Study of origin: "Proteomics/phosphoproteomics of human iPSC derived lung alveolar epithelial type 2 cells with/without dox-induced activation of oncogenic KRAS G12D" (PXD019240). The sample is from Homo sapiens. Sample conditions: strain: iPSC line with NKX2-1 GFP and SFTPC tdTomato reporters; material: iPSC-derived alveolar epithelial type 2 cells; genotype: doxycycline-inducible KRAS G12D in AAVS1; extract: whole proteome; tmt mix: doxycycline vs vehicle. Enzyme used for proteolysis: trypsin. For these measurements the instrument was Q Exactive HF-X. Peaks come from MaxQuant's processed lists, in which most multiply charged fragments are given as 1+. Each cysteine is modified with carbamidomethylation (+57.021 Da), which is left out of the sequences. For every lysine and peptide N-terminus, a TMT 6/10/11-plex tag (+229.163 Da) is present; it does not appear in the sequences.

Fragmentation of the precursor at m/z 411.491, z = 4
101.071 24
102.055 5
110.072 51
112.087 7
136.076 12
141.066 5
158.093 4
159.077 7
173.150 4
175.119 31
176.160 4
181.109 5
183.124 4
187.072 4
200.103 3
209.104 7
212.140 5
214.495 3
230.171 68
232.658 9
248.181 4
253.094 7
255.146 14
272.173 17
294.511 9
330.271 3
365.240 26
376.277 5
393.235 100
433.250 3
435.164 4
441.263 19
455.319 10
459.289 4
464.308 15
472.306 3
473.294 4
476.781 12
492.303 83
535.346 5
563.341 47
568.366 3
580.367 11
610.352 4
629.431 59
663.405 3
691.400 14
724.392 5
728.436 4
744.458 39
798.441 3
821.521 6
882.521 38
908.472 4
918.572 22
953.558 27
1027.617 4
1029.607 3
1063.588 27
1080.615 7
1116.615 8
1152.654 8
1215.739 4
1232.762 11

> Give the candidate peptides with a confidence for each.
YVAQAHDKPR
Posterior probability: 0.99
Alternative assignments: n/a

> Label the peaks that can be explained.
101.071 imm(Q), 110.072 imm(H), 112.087 imm(R-NH3), 136.076 imm(Y), 158.093 y1-NH3, 175.119 y1, 181.109 internal AH-CO, 200.103 internal AQ, 209.104 internal AH, 230.171 whole tag, 253.094 internal HD, 255.146 y2-NH3, 272.173 y2, 294.511 y5+++, 365.240 a1, 393.235 b1, 441.263 y5++, 455.319 internal KP, 464.308 a2, 473.294 internal DK, 476.781 y6++, 492.303 b2, 535.346 a3, 563.341 b3, 610.352 internal HDK, 629.431 y3, 663.405 a4, 691.400 b4, 744.458 y4, 1063.588 y7-NH3, 1080.615 y7

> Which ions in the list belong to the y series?
y1, y2, y3, y4, y5, y6 and y7.

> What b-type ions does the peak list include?
b1, b2, b3 and b4.

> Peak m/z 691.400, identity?
What appears at m/z 691.400 is b4, namely the first 4 residues (YVAQ), charge 1+.

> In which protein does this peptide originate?
Heat shock protein 75 kDa, mitochondrial (TRAP1, Q12931), residues 317 to 326.